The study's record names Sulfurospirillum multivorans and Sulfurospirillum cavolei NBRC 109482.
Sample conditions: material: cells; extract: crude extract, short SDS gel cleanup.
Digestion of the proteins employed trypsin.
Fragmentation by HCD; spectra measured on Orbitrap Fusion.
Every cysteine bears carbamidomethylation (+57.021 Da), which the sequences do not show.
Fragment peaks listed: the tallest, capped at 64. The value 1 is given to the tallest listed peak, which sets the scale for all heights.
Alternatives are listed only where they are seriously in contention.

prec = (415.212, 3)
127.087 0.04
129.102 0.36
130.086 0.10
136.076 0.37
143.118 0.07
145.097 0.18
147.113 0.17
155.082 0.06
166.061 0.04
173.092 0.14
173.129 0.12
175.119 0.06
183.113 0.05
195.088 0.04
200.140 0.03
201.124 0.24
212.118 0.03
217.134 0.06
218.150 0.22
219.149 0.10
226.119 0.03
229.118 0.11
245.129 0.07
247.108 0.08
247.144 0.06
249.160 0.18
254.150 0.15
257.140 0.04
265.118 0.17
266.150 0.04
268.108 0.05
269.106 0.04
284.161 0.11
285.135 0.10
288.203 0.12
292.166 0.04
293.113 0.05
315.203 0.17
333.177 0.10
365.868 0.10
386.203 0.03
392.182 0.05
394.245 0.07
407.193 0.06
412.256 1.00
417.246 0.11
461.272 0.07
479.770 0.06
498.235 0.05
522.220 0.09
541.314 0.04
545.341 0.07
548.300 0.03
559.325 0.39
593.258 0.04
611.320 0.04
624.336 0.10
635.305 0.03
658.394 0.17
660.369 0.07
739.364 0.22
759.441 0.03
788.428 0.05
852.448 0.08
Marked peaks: y1 +K (147.113) | y2 +A (218.150) | y3 +D (333.177) | y4 +K (461.272) | y5 +Y (624.336) | y6 +D (739.364) | y7 +I (852.448) | b2 +VE (229.118) | b3 +Y (392.182) | y1-H2O (129.102) | y1-NH3 (130.086) | y2-H2O (200.140) | a2 (201.124) | int DYK (407.193) | int DYKD (522.220) | imm(Y) (136.076)
Peptide call: VEYIDYKDAK
Estimated probability: 99%
Chemical formula: C57H86N12O19
Calculated monoisotopic mass: 1242.6132 Da
Matched intensity: 33%
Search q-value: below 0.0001
Order not shown by the fragments: V1-E2